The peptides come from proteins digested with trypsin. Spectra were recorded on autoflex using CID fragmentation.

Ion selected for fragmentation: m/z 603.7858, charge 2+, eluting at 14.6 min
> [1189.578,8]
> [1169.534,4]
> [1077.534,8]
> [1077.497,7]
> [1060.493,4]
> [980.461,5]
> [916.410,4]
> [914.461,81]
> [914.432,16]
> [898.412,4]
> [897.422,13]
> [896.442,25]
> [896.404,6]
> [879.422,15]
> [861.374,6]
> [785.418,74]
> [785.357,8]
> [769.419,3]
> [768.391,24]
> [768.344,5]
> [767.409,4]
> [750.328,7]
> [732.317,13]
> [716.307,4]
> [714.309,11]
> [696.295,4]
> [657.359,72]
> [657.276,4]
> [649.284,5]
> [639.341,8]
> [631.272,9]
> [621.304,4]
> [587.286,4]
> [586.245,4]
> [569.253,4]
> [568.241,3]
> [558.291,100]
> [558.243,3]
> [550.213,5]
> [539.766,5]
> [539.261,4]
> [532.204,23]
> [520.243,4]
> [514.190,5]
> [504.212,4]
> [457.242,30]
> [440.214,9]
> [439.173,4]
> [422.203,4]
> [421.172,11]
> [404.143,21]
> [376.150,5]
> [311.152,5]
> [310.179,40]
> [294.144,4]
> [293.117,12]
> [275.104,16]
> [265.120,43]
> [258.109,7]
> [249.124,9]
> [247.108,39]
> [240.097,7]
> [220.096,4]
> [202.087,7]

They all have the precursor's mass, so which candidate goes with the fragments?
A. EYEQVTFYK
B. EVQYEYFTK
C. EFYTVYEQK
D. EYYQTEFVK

A = EYEQVTFYK.

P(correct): 0.99
Assignments:
| m/z | ion |
|---|---|
| 240.10 | int. EQ-H2O |
| 249.12 | int. TF |
| 258.11 | int. EQ |
| 265.12 | a2 |
| 275.10 | b2-H2O |
| 293.12 | b2 |
| 310.18 | y2 |
| 404.14 | b3-H2O |
| 421.17 | int. YEQ |
| 440.21 | y3-NH3 |
| 457.24 | y3 |
| 520.24 | int. YEQV |
| 532.20 | b4-H2O |
| 539.26 | y8++ |
| 539.77 | y8++ M+1 |
| 550.21 | b4 |
| 558.29 | y4 |
| 631.27 | b5-H2O |
| 639.34 | y5-H2O |
| 649.28 | b5 |
| 657.36 | y5 |
| 732.32 | b6-H2O |
| 750.33 | b6 |
| 767.41 | y6-H2O |
| 768.39 | y6-NH3 |
| 785.42 | y6 |
| 896.44 | y7-H2O |
| 897.42 | y7-NH3 |
| 914.46 | y7 |
| 1060.49 | y8-NH3 |
| 1077.53 | y8 |